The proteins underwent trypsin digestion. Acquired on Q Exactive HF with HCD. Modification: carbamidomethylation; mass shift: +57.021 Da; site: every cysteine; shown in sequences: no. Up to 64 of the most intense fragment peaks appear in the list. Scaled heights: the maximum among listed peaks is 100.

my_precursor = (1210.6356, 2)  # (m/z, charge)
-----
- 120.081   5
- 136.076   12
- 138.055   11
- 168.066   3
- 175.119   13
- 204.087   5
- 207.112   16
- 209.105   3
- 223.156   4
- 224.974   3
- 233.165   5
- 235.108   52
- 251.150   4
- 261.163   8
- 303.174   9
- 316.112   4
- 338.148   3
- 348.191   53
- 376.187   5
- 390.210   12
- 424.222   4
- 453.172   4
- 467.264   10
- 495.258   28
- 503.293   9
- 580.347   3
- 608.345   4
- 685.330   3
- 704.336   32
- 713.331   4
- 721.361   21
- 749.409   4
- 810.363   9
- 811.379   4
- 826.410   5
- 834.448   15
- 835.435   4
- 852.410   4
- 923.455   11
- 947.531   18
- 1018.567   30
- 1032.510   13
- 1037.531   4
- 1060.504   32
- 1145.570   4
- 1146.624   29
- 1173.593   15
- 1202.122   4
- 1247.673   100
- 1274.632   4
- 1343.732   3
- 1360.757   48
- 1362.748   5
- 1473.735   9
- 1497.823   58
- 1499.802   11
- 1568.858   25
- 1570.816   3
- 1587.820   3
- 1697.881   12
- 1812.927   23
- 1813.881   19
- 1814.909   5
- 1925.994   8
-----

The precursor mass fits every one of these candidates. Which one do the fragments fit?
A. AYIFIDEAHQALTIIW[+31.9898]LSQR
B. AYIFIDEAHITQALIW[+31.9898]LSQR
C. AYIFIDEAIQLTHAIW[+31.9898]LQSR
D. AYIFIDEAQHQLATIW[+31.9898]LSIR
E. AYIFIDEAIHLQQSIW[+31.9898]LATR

Final answer: B, AYIFIDEAHITQALIW[+31.9898]LSQR. Matched b and y ions stand at 22 for A, 27 for B, 17 for C, 13 for D and 16 for E.

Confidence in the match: probable, 90%
What each peak is: F immonium (120.081), Y immonium (136.076), y1 (175.119), a2 (207.112), internal-AH (209.105), internal-HI-CO (223.156), b2 (235.108), internal-HI (251.150), y2 (303.174), internal-DEA (316.112), internal-EAH (338.148), b3 (348.191), internal-FID (376.187), y3 (390.210), internal-YIF (424.222), internal-DEAH (453.172), a4 (467.264), b4 (495.258), y4 (503.293), a5 (580.347), b5 (608.345), y5-NH3 (704.336), y5 (721.361), y12++ (749.409), y6 (834.448), b7 (852.410), b8 (923.455), y7 (947.531), y8 (1018.567), a9 (1032.510), b9 (1060.504), y9 (1146.624), b10 (1173.593), parent-NH3++ (1202.122), y10 (1247.673), b11 (1274.632), y11-NH3 (1343.732), y11 (1360.757), b13 (1473.735), y12 (1497.823), y13 (1568.858), y14 (1697.881), y15 (1812.927), y16 (1925.994)